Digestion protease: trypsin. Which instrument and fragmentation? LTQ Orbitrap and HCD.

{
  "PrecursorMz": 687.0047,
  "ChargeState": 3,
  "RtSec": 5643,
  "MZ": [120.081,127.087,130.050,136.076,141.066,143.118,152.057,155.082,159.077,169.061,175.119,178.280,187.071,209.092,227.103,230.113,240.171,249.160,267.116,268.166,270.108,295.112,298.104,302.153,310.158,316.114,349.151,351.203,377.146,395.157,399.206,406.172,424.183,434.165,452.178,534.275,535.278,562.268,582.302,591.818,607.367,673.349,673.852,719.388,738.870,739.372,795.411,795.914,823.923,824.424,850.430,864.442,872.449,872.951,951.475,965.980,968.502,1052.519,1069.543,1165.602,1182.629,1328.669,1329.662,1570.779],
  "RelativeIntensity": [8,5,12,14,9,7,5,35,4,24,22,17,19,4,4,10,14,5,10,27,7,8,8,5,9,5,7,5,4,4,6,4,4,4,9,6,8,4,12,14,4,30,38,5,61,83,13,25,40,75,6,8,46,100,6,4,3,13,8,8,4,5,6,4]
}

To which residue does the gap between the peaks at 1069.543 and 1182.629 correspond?
Gap: 113.086 | Match: leucine or isoleucine (L/I) | Residue mass: 113.084

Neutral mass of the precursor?
Neutral mass: 2057.992 Da; formula: (m/z − 1.00728) × 3.

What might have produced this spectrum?
EGEPGIMYLTTMELYRR
Estimated probability: 99%

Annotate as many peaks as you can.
{"y11^2 isotope": 739.372, "y13^2 isotope": 824.424, "y11^2": 738.870, "y14^2": 872.449, "y13^2": 823.923, "y10^2 isotope": 673.852, "y10^2": 673.349, "int. PGI": 268.166, "b2-H2O": 169.061, "y1": 175.119, "b2": 187.071, "y9^2": 591.818, "Imm-Y": 136.076, "y8-NH3": 1052.519, "y12^2": 795.411, "b5-H2O": 452.178, "y9-NH3": 1165.602, "y8": 1069.543, "y8^2": 535.278, "b3-H2O": 298.104, "y7-NH3": 951.475, "int. PGIM": 399.206, "y6-NH3": 850.430, "y10-NH3 isotope": 1329.662, "y10-NH3": 1328.669, "y5-NH3": 719.388, "b3": 316.114, "int. GIM": 302.153, "b4-H2O": 395.157, "y4": 607.367, "a2": 159.077, "y9": 1182.629, "int. PGIMY": 562.268, "y7": 968.502}

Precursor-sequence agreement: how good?
The m/z calculates to 687.0044, so the error is +0.4 ppm.

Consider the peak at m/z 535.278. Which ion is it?
The signal at m/z 535.278 is annotated y8^2: the last 8 residues (TTMELYRR), charge 2+.

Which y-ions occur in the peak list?
y1, y4, y7, y8, y9, y10, y11, y12, y13 and y14.